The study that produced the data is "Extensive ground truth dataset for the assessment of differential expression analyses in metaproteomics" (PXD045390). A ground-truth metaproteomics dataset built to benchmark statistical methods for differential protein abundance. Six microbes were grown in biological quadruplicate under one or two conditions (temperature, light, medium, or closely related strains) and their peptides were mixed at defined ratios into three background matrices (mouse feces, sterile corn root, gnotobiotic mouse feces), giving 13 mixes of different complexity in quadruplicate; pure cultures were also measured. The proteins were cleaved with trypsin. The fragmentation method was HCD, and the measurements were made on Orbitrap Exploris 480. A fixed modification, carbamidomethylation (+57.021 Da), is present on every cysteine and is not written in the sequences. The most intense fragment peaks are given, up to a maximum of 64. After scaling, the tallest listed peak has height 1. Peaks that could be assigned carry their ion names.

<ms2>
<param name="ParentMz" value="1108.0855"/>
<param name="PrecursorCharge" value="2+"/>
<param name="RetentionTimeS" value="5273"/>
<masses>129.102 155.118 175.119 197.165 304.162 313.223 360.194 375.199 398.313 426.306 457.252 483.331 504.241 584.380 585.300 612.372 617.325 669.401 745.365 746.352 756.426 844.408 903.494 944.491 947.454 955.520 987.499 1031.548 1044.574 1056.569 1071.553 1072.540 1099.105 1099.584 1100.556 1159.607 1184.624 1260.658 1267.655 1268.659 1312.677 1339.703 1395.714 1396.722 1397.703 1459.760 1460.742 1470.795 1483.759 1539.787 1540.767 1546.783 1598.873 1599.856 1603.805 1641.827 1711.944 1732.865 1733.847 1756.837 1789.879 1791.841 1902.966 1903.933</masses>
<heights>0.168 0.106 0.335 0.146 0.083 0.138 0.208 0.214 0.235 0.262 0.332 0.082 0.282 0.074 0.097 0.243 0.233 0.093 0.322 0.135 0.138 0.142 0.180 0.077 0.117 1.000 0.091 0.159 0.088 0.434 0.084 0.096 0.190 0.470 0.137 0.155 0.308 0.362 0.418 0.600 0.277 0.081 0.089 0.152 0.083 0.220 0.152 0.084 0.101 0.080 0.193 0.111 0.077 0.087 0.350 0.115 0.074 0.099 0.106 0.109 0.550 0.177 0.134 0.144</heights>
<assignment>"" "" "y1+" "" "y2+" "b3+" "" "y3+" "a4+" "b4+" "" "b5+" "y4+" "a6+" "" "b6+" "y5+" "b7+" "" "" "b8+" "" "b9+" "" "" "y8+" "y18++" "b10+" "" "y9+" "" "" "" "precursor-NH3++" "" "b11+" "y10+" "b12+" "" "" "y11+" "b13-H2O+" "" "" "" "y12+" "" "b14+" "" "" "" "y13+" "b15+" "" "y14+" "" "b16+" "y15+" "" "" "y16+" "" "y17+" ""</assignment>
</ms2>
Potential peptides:
* KIAIGEGSFQQTPLQIEAER (confidence 0.99)
Chemical formula: C97H159N27O32
Calculated monoisotopic mass: 2214.1644 Da
Mass error: -3.6 ppm
Bonds covered: 17 of 19
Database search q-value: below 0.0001